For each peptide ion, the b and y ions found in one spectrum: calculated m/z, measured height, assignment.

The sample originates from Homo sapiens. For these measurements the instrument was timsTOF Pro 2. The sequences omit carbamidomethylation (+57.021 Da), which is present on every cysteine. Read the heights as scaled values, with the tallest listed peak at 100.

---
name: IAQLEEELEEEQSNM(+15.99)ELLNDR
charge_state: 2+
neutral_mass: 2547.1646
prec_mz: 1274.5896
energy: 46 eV
Mz: [313.187,404.189,517.273,630.357,684.356,759.400,813.399,906.435,926.483,1020.478,1055.526,1107.510,1184.568,1235.568,1313.611,1364.611,1441.669]
relInt: [59,74,41,100,64,55,36,33,48,22,61,39,44,19,34,30,36]
annotation: ["b3","y3","y4","y5","b6","y6","b7","y7","b8","y8","b9","y9","b10","y10","b11","y11","b12"]

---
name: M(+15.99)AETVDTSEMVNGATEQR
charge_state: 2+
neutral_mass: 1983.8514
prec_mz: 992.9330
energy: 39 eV
Mz: [348.122,432.220,449.170,533.268,548.238,604.305,661.326,663.265,764.313,775.369,851.345,874.438,1005.478,1111.428,1134.521,1210.497,1324.540,1437.627,1637.744]
relInt: [35,47,34,44,40,41,38,6,29,100,34,26,24,14,13,29,13,37,14]
annotation: ["b3","y3","b4","y4","b5","y5","y6","b6","b7","y7","b8","y8","y9","b10","y10","b11","b12","y13","y15"]

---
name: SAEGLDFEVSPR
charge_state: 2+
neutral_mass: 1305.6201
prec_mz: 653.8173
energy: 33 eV
Mz: [272.172,288.119,345.140,359.204,458.225,458.272,573.251,587.315,720.320,734.383,849.362,849.410,948.431,962.494,1019.516,1148.558]
relInt: [10,25,22,17,15,29,17,11,8,43,4,100,9,20,22,22]
annotation: ["y2","b3","b4","y3","b5","y4","b6","y5","b7","y6","b8","y7","b9","y8","y9","y10"]

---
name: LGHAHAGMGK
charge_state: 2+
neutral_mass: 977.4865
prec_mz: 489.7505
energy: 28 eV
Mz: [308.172,379.209,392.196,463.233,516.268,587.305,600.292,644.326,671.329,775.367,808.388,832.388,865.410]
relInt: [65,80,46,72,58,49,100,43,58,75,42,53,11]
annotation: ["b3","b4","y4","y5","b5","b6","y6","b7","y7","b8","y8","b9","y9"]

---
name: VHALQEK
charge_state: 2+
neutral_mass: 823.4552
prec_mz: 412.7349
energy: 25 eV
Mz: [237.135,276.155,308.172,421.256,517.298,549.314,588.335,678.357,725.394]
relInt: [31,34,29,50,35,32,100,35,35]
annotation: ["b2","y2","b3","b4","y4","b5","y5","b6","y6"]

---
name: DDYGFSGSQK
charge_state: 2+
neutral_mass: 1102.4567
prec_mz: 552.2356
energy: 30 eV
Mz: [275.171,419.225,506.257,653.325,710.347,873.410]
relInt: [27,45,64,100,80,8]
annotation: ["y2","y4","y5","y6","y7","y8"]

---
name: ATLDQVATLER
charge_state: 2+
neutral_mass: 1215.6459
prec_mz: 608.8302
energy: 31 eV
Mz: [401.203,417.246,518.293,529.262,589.330,628.330,688.399,699.367,800.415,816.457,931.484,1044.568]
relInt: [56,78,77,61,100,40,48,35,47,76,60,35]
annotation: ["b4","y3","y4","b5","y5","b6","y6","b7","b8","y7","y8","y9"]

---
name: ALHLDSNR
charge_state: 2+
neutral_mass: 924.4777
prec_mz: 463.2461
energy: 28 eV
Mz: [491.221,550.298,604.305,637.330,741.364,854.448]
relInt: [100,53,80,67,51,27]
annotation: ["y4","b5","y5","b6","y6","y7"]

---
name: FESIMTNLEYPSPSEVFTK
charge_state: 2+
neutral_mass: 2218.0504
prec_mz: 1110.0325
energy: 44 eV
Mz: [395.229,477.234,608.275,709.323,807.425,894.457,936.450,991.509,1065.492,1154.573,1228.555,1283.615,1325.608,1412.640]
relInt: [95,68,28,35,60,13,60,88,79,100,55,33,76,13]
annotation: ["y3","b4","b5","b6","y7","y8","b8","y9","b9","y10","b10","y11","b11","b12"]

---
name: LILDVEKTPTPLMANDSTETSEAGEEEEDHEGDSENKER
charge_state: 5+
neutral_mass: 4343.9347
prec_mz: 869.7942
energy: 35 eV
Mz: [227.175,340.259,432.257,455.286,505.300,554.355,555.824,604.350,658.279,660.892,683.397,722.800,726.413,761.931,762.374,787.322,818.953,851.843,876.466,912.540,916.364,919.982,934.422,944.875,980.394,1009.593,1035.027,1044.915,1063.465,1088.431,1110.641,1138.955,1193.588,1203.476,1229.107,1254.000,1297.516,1355.029]
relInt: [35,42,44,31,58,52,29,45,41,54,6,100,38,37,60,49,31,47,31,23,34,45,44,65,48,56,27,40,19,50,17,7,46,23,14,35,51,19]
annotation: ["b2","b3","y3","b4","b9²⁺","b5","b10²⁺","b11²⁺","y11²⁺","b12²⁺","b6","y12²⁺","b13²⁺","b14²⁺","y6","y13²⁺","b15²⁺","y14²⁺","b16²⁺","b8","y15²⁺","b17²⁺","y8","y16²⁺","y17²⁺","b9","b19²⁺","y18²⁺","y9","y19²⁺","b10","y20²⁺","b22²⁺","y21²⁺","b23²⁺","y22²⁺","y23²⁺","y24²⁺"]

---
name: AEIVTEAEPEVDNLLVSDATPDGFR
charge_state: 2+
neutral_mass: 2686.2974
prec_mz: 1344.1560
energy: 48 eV
Mz: [379.209,413.239,514.287,591.289,643.330,692.336,714.367,763.373,843.409,878.400,940.462,965.432,1064.501,1069.505,1168.573,1177.585,1283.600,1290.669,1404.712,1519.739,1623.811]
relInt: [23,52,7,92,44,22,46,24,100,21,11,70,11,17,19,7,6,15,9,18,14]
annotation: ["y3","b4","b5","y5","b6","y6","b7","y7","b8","y8","b9","y9","y10","b10","b11","y11","b12","y12","y13","y14","b15"]

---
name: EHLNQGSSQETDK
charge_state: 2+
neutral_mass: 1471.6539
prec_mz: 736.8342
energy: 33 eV
Mz: [267.109,380.193,492.230,679.316,766.348,794.353,851.374,979.433,1206.560]
relInt: [60,79,76,62,100,45,70,36,36]
annotation: ["b2","b3","y4","b6","b7","y7","y8","y9","y11"]

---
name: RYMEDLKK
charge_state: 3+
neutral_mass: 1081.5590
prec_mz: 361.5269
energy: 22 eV
Mz: [275.208,316.684,320.172,388.292,451.212,468.734,503.319,580.255,632.361,695.282,763.402]
relInt: [68,49,75,52,99,46,57,100,52,54,27]
annotation: ["y2","y5²⁺","b2","y3","b3","b7²⁺","y4","b4","y5","b5","y6"]

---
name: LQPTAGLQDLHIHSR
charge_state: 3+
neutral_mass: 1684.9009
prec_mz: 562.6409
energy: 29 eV
Mz: [242.150,339.203,399.210,440.250,503.265,511.287,512.294,568.309,588.318,623.836,649.353,674.360,712.886,722.886,762.437,786.916,809.452,877.464,924.479,1005.522,1118.607,1175.628,1347.713]
relInt: [2,5,8,6,7,9,7,8,24,15,15,20,6,100,4,13,8,14,8,7,8,8,5]
annotation: ["b2","b3","y3","b4","y8²⁺","b5","y4","b6","y10²⁺","y11²⁺","y5","y12²⁺","b13²⁺","y13²⁺","y6","y14²⁺","b8","y7","b9","y8","y9","y10","y12"]